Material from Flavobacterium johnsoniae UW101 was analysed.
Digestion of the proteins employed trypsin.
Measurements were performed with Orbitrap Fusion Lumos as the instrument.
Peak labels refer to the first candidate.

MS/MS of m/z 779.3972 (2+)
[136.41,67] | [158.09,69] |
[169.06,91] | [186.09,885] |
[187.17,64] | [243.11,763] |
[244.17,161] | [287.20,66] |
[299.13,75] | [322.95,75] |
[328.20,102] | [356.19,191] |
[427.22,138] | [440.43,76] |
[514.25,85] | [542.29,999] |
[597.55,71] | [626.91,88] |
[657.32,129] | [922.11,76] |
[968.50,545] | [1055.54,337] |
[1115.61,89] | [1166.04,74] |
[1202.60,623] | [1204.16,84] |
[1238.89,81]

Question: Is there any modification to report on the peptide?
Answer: Modifications to report: none.

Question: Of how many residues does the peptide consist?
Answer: 15 residues in total.

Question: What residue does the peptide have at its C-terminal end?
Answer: K, lysine.

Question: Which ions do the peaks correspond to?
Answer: a2 (158.09); b2-NH3 (169.06); b2 (186.09); b3 (243.11); y2 (244.17); int PSN (299.13); a4 (328.20); b4 (356.19); y8-H2O++ (427.22); y5 (542.29); y6 (657.32); y9 (968.50); y10 (1055.54); y11 (1202.60)

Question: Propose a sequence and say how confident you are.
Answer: NAGIFSPTLDPSNPK [near certain, 99%]

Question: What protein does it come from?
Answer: Beta-N-acetylglucosaminidase-like protein Glycoside hydrolase family 20 (Fjoh_4556, A5FB64), residues 292 to 306.

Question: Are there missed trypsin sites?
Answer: None were missed.

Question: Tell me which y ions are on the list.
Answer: y2, y5, y6, y9, y10 and y11.